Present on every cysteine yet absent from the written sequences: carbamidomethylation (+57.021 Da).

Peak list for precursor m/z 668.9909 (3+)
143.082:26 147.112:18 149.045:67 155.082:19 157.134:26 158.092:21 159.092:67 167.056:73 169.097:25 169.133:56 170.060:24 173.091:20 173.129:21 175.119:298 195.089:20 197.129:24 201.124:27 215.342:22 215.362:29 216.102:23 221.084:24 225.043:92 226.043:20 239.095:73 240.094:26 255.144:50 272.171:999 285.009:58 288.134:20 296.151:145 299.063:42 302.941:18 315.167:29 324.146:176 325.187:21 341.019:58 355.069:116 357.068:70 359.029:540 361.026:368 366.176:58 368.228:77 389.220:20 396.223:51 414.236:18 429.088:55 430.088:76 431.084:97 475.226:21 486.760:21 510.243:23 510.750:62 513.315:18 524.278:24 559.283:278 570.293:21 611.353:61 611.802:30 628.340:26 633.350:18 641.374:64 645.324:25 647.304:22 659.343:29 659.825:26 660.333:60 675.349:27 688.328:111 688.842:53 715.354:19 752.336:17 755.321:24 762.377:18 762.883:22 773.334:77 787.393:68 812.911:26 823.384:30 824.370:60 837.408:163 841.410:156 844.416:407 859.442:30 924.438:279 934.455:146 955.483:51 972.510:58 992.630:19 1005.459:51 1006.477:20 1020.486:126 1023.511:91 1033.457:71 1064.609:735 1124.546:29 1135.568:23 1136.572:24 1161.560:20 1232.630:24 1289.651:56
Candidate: HWGTFSGPYKGVEPTGER - 0.99
Modified residues: none; Calculated mass: 2003.9490 Da; Backbone bonds with an ion: 14 of 17; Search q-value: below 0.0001; Protein match: SnoaL-like polyketide cyclase (FRAAL4775, Q0RGH1); Organism: Frankia alni; Neutral mass: 2003.951 Da
Fragment matches: 175.119 -> y1; 559.283 -> y5; 688.328 -> y6; 787.393 -> y7; 844.416 -> y8; 972.510 -> y9; 486.760 -> y9²⁺; 1135.568 -> y10; 1232.630 -> y11; 1289.651 -> y12; 645.324 -> y12²⁺; 688.842 -> y13²⁺; 762.377 -> y14²⁺; 812.911 -> y15²⁺; 841.410 -> y16²⁺; 934.455 -> y17²⁺; 324.146 -> b2; 773.334 -> b7; 1033.457 -> b9; 1161.560 -> b10; 158.092 -> y1-NH3; 955.483 -> y9-NH3; 755.321 -> b7-H2O; 296.151 -> a2; 1005.459 -> a9; 389.220 -> internal-PYK; 414.236 -> internal-KGVE; 159.092 -> imm W; 762.883 -> y14²⁺ isotope; 1136.572 -> y10 isotope

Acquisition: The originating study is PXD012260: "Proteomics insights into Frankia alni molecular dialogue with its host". The sample analysed here came from Frankia alni ACN14a. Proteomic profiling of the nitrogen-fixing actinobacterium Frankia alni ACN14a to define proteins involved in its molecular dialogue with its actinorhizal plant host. Conditions of this sample: strain: ACN14a. The peptides come from proteins digested with trypsin. The experiment used Q Exactive as its mass spectrometer.